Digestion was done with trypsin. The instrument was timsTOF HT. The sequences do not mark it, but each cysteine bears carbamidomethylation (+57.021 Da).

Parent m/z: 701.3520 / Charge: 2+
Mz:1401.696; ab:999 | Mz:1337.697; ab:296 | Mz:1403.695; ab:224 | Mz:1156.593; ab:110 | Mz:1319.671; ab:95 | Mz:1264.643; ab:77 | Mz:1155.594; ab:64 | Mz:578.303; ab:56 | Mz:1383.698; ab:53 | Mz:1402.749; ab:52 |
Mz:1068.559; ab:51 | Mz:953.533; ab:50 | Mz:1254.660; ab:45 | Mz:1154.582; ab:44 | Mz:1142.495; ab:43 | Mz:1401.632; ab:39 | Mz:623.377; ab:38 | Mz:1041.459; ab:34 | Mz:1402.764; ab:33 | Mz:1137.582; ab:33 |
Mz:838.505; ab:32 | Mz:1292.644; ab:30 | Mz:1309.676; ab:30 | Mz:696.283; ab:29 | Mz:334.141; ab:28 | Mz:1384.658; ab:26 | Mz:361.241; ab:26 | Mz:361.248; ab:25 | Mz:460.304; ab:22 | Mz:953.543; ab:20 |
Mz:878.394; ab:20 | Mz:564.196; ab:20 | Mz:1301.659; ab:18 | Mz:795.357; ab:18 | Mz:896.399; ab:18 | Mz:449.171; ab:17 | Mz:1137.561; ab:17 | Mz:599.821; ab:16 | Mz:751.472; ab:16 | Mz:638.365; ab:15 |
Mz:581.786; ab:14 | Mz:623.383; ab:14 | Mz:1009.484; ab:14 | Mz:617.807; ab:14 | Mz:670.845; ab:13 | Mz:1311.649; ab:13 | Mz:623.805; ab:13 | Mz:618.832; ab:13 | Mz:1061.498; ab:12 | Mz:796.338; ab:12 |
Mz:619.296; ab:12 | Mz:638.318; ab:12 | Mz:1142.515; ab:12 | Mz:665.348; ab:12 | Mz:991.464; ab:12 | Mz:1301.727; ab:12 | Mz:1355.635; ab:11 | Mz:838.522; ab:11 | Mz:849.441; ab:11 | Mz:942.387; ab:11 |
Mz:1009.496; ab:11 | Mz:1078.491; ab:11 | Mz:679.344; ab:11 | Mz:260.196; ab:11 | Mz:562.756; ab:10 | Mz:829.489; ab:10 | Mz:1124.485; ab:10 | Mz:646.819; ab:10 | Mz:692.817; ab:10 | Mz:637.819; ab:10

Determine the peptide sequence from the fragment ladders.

From precursor m/z 701.3520 and charge 2+, the neutral mass comes to 1400.689 Da.

y ladder, starting at 19.018 for water plus a proton, read from the C-terminus:
y2 260.196: +241.178 = a gap consistent with K + L/I
y3 361.248: +101.052 = T
y5 623.377: +262.129 = a gap consistent with V + Y
y6 751.472: +128.095 = K
y7 838.505: +87.033 = S
y8 953.533: +115.028 = D
y9 1068.559: +115.026 = D
y10 1155.594: +87.035 = S
y11 1254.660: +99.066 = V
From the end of the y ladder to the whole peptide (MH+): 147.04 = M(+15.99)

b ladder from the N-terminus, baseline proton = 1.007:
b? 334.141: +333.134 = a gap consistent with F + W, or M(+15.99) + W
b? 449.171: +115.030 = D
b? 564.196: +115.025 = D
b? 942.387: +378.191 = a gap that this step does not resolve
b? 1041.459: +99.072 = V
b? 1142.495: +101.036 = T
The gap from the last b ion to the whole peptide (MH+, less water) is 241.19, which corresponds to a gap consistent with K + L/I

Given the precursor mass, the b ion at 942.387 and the y ion at 623.377 break bonds that are 163.06 apart: Y

Reading, N- to C-terminus: M(+15.99)VSDDSKYVT<gap 241.178> (unresolved stretches are given as masses).

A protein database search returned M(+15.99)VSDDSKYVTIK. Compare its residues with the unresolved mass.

The gap of 241.178 is IK, calculated 241.179.
Calculated mass 1400.686 Da; observed 1400.689 Da.

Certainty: almost certain, 99%
Ion assignments: [(260.196, "y2"), (334.141, "b3"), (361.248, "y3"), (449.171, "b4"), (562.756, "b10-H2O++"), (564.196, "b5"), (578.303, "y10++"), (618.832, "y11-H2O++"), (619.296, "b11-H2O++"), (623.377, "y5"), (751.472, "y6"), (838.505, "y7"), (878.394, "b8-CH4SO"), (942.387, "b8"), (953.533, "y8"), (1041.459, "b9"), (1068.559, "y9"), (1124.485, "b10-H2O"), (1137.582, "y10-H2O"), (1142.495, "b10"), (1155.594, "y10"), (1254.660, "y11"), (1401.696, "precursor")]